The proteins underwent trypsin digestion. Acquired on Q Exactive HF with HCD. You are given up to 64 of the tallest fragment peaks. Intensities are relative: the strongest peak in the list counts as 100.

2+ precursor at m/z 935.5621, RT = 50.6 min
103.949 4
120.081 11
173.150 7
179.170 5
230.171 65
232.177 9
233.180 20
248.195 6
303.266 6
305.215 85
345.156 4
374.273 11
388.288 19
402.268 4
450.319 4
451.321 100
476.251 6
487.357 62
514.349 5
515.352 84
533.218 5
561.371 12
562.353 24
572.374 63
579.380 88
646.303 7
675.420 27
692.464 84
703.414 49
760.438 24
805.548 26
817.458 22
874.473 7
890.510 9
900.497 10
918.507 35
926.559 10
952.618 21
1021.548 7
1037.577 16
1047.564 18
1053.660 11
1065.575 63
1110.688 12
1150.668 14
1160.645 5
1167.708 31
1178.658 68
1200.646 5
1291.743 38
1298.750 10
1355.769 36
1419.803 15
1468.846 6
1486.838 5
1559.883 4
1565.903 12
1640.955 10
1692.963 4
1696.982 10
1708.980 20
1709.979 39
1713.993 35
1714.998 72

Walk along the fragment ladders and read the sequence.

Precursor at m/z 935.5621 and 2+, hence neutral mass 1869.110 Da.

y ions in order from the C-terminus, measured from water plus a proton (19.018):
y1 451.321: +432.303 = K(+304.21)
y2 579.380: +128.059 = Q
y3 692.464: +113.084 = L/I
y4 805.548: +113.084 = L/I
y5 952.618: +147.070 = F
y6 1053.660: +101.042 = T
y7 1110.688: +57.028 = G
y8 1167.708: +57.020 = G
y9 1298.750: +131.042 = M
y10 1355.769: +57.019 = G
y11 1468.846: +113.077 = L/I
Between the last y ion and the whole peptide (MH+): 401.27 = P with the terminal +304.21

In the b series, reading runs from the N-terminus and begins at a proton (1.007):
b1 402.268: +401.261 = P with the terminal +304.21
b2 515.352: +113.084 = L/I
b3 572.374: +57.022 = G
b4 703.414: +131.040 = M
b5 760.438: +57.024 = G
b6 817.458: +57.020 = G
b7 918.507: +101.049 = T
b8 1065.575: +147.068 = F
b9 1178.658: +113.083 = L/I
b10 1291.743: +113.085 = L/I
b11 1419.803: +128.060 = Q
End of the b ladder to MH+ - H2O: 432.30 = K(+304.21)

The matching peptide is (+304.21)-PIGMGGTFIIQK(+304.21); 1869.104 Da is its calculated mass. The masses do not tell L from I, so that choice is not read from the ladders.

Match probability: 99%
Peak annotations: 120.081 Imm-F, 305.215 cleaved tag, 374.273 a1, 402.268 b1, 451.321 y1, 487.357 a2, 515.352 b2, 561.371 y2-H2O, 562.353 y2-NH3, 572.374 b3, 579.380 y2, 675.420 a4, 692.464 y3, 703.414 b4, 760.438 b5, 805.548 y4, 817.458 b6, 890.510 a7, 900.497 b7-H2O, 918.507 b7, 926.559 precursor-H2O 2+, 952.618 y5, 1037.577 a8, 1047.564 b8-H2O, 1053.660 y6, 1065.575 b8, 1110.688 y7, 1150.668 a9, 1160.645 b9-H2O, 1167.708 y8, 1178.658 b9, 1291.743 b10, 1298.750 y9, 1355.769 y10, 1419.803 b11, 1468.846 y11